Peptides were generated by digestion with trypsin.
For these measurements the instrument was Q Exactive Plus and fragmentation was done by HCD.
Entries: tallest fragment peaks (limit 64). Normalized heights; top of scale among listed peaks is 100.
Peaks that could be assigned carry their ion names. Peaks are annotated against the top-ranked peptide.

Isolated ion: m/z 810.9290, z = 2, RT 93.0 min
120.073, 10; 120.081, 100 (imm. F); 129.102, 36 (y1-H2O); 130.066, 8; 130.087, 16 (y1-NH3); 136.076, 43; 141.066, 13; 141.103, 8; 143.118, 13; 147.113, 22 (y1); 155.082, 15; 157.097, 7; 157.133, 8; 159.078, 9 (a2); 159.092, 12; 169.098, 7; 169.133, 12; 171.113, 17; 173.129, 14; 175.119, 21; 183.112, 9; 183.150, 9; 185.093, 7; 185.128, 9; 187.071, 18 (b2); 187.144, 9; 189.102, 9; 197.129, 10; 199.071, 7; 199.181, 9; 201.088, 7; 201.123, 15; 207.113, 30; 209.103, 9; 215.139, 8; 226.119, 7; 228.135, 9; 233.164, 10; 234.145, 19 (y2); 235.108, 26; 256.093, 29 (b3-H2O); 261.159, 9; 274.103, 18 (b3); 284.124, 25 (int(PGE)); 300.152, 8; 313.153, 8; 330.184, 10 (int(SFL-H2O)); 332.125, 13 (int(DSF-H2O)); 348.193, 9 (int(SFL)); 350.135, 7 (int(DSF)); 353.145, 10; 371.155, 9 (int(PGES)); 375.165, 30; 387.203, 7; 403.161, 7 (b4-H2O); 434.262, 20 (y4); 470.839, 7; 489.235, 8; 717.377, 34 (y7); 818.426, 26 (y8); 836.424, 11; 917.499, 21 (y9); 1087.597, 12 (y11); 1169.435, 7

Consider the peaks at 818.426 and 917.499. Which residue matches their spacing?
It works out to 99.073, which fits valine (V) (residue mass 99.068).

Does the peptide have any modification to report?
Modifications to report: none.

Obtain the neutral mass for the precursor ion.
Result 1619.843 Da; calc: (m/z − 1.00728) × 2.

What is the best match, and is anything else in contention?
* ADSFLGIVTPGESISK (almost certain, 99%)

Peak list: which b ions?
b2 and b3.